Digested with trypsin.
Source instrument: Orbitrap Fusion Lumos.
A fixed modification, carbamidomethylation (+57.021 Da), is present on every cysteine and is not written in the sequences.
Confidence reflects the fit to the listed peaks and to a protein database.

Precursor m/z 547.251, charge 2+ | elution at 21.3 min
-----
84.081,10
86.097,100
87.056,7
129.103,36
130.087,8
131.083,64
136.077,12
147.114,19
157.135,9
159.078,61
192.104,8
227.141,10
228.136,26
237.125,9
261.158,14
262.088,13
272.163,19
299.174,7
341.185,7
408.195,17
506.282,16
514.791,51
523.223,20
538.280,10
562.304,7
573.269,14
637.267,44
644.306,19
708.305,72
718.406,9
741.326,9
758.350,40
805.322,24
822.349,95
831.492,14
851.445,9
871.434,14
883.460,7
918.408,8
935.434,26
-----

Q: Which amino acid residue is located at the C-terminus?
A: Lysine, written K.

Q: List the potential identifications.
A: SALNANDM(+15.99)NK (prob. 0.99)

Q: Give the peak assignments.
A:
- immonium K-NH3, 84.08
- immonium L/I, 86.10
- immonium N, 87.06
- y1-H2O, 129.10
- y1-NH3, 130.09
- a2, 131.08
- y1, 147.11
- b2, 159.08
- int(LN), 228.14
- y2, 261.16
- int(M(+15.99)N), 262.09
- b3, 272.16
- int(ALN), 299.17
- y3, 408.20
- y4, 523.22
- y5-CH4SO, 573.27
- y5, 637.27
- y6-CH4SO, 644.31
- y6, 708.31
- y7-CH4SO, 758.35
- y7-NH3, 805.32
- y7, 822.35
- y8-CH4SO, 871.43
- y8-NH3, 918.41
- y8, 935.43

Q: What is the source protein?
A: MotA/TolQ/ExbB proton channel family protein (CLI71_07610, A0A0H5B5E1), residues 110 to 119; the same sequence is also encoded elsewhere (other genes: 1).

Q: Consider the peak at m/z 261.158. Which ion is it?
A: m/z 261.158 corresponds to y2, i.e. the last 2 residues (NK), charge 1+.

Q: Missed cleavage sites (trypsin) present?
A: Missed cleavages: none.

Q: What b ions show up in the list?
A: b2 and b3.